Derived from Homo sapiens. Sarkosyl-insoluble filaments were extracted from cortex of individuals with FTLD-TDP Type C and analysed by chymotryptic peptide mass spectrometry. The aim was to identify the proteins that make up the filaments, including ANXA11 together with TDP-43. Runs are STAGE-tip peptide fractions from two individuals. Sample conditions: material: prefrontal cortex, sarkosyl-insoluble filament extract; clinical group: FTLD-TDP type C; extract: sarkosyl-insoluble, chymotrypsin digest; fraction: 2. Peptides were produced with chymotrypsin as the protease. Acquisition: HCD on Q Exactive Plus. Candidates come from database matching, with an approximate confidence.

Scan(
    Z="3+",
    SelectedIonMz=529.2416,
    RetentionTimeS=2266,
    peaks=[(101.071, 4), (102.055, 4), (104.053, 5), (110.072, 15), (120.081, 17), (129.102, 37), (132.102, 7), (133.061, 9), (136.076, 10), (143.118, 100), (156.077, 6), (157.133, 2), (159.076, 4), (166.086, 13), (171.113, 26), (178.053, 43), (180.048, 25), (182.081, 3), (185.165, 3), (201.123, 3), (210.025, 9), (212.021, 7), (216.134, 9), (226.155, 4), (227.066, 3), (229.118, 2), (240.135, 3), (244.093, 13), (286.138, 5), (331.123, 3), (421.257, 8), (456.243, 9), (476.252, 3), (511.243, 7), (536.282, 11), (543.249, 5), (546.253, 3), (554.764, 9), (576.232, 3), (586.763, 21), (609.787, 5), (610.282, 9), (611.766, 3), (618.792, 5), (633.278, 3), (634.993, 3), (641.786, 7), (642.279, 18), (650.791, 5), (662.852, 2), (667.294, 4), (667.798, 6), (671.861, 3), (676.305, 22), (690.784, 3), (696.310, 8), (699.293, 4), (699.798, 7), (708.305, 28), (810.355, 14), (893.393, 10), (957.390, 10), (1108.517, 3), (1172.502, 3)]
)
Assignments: 166.09 y1 +F, 421.26 y3 +RV, 536.28 y4 +D, 696.31 y5 +C[+57.0215], 810.36 y6 +N, 957.39 y7 +M[+15.9949], 543.25 y8²⁺ +K, 586.76 y9²⁺ +S, 650.79 y10²⁺ +Q, 708.31 y11²⁺ +D, 171.11 b2 +GL, 286.14 b3 +D, 893.39 y7-CH4SO, 1108.52 y9-CH4SO, 554.76 y9-CH4SO²⁺, 618.79 y10-CH4SO²⁺, 641.79 y10-H2O²⁺, 642.28 y10-NH3²⁺, 676.31 y11-CH4SO²⁺, 699.29 y11-H2O²⁺, 699.80 y11-NH3²⁺, 143.12 a2, 201.12 internal LD-CO, 216.13 internal SK, 229.12 internal LD, 244.09 internal DQ, 331.12 internal DQS, 101.07 imm(Q), 104.05 imm(M), 120.08 imm(F)
Ranked matches: {"GLDQSKM[+15.9949]NC[+57.0215]DRVF": "99%"}
Formula: C64H104N20O23S2; Explained intensity: 60%; Protein match: Heterogeneous nuclear ribonucleoprotein L (HNRNPL, P14866); Neutral mass: 1584.703 Da; Order not shown by the fragments: G1-L2, R11-V12